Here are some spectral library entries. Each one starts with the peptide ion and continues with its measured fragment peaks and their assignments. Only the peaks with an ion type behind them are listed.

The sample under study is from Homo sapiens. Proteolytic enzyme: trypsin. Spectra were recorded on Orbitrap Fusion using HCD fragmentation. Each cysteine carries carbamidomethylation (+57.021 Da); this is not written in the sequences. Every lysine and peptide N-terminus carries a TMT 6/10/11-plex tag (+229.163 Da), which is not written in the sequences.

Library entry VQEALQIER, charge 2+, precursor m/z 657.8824
1011.606 | 6% b7
986.526 | 29% y8
969.503 | 7% y8-NH3
898.518 | 31% b6
870.524 | 5% a6
858.468 | 9% y7
770.460 | 30% b5
729.425 | 17% y6
649.375 | 4% p-NH3++
586.336 | 27% b3
558.344 | 7% a3
545.302 | 4% y4
457.294 | 12% b2
417.242 | 4% y3
400.215 | 3% y3-NH3
329.238 | 26% b1
329.144 | 4% QEA internal
313.187 | 4% ALQ internal
304.161 | 5% y2
301.243 | 26% a1
287.134 | 7% y2-NH3
258.108 | 4% QE internal
243.132 | 3% IE internal
242.150 | 7% LQ internal
230.170 | 100% intact tag
175.119 | 68% y1
158.092 | 9% y1-NH3
Assignment confidence: 99%

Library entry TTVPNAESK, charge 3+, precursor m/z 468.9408
742.428 | 6% b5
663.387 | 8% y4
592.348 | 13% y3
574.335 | 7% y3-H2O
531.334 | 40% b3
513.326 | 8% b3-H2O
503.336 | 10% a3
463.306 | 40% y2
432.265 | 27% b2
376.275 | 48% y1
331.216 | 21% b1
303.223 | 6% a1
230.169 | 100% intact tag
Assignment confidence: 99%

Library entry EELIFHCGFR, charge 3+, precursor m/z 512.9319
936.443 | 3% y7
861.484 | 13% b5
833.491 | 4% a5
823.364 | 26% y6
714.422 | 45% b4
686.426 | 8% a4
676.296 | 38% y5
659.270 | 5% y5-NH3
601.337 | 99% b3
573.344 | 23% a3
539.237 | 66% y4
522.209 | 9% y4-NH3
502.184 | 3% FHCG internal
488.254 | 100% b2
460.260 | 16% a2
445.161 | 3% FHC internal
412.185 | 2% y6++
379.206 | 19% y3
365.128 | 6% CGF internal
362.180 | 4% y3-NH3
359.212 | 21% b1
338.651 | 22% y5++
331.217 | 4% a1
322.188 | 2% y2
305.161 | 4% y2-NH3
298.097 | 13% HC internal
285.134 | 11% FH internal
257.138 | 7% FH-CO internal
230.171 | 8% intact tag
218.059 | 8% CG internal
205.096 | 2% GF internal
177.101 | 2% GF-CO internal
175.118 | 21% y1
158.092 | 8% y1-NH3
133.042 | 2% immonium C(cam)
120.080 | 93% immonium F
Assignment confidence: 99%

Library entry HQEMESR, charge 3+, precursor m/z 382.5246
651.277 | 10% y5
522.234 | 21% y4
391.191 | 19% y3
376.848 | 8% p-NH3+++
373.183 | 11% y3-H2O
367.229 | 46% b1
339.235 | 19% a1
262.151 | 41% y2
248.147 | 16% b2++
245.124 | 8% y2-NH3
230.170 | 100% intact tag
184.118 | 23% b1++
175.119 | 100% y1
158.093 | 26% y1-NH3
Assignment confidence: 99%

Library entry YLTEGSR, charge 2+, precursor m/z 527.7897
862.449 | 7% b6-H2O
793.430 | 22% b5
736.411 | 41% b4
718.406 | 8% b4-H2O
708.412 | 12% a4
662.347 | 30% y6
607.368 | 38% b3
589.355 | 19% b3-H2O
549.263 | 14% y5
532.237 | 8% y5-NH3
518.788 | 10% p-H2O++
506.321 | 37% b2
478.326 | 6% a2
448.217 | 13% y4
431.191 | 8% y4-NH3
393.233 | 44% b1
365.239 | 23% a1
319.172 | 65% y3
302.147 | 19% y3-NH3
245.125 | 13% y2-NH3
231.096 | 7% TE internal
230.170 | 100% intact tag
175.119 | 86% y1
158.092 | 49% y1-NH3
157.107 | 7% y1-H2O
136.075 | 12% immonium Y
Assignment confidence: 99%

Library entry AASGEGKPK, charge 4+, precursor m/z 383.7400
544.329 | 3% EGK internal
537.341 | 3% y6++
516.297 | 44% b4
508.824 | 3% y5++
499.824 | 3% y5-H2O++
488.303 | 8% a4
473.327 | 48% y2
459.275 | 20% b3
444.306 | 26% y4++
441.265 | 11% b3-H2O
415.800 | 3% y3++
415.286 | 14% GK internal
376.275 | 39% y1
372.243 | 24% b2
344.249 | 5% a2
301.207 | 16% b1
273.212 | 6% a1
237.167 | 25% y2++
230.169 | 100% intact tag
187.070 | 14% GE internal
159.076 | 3% AS internal
Assignment confidence: 99%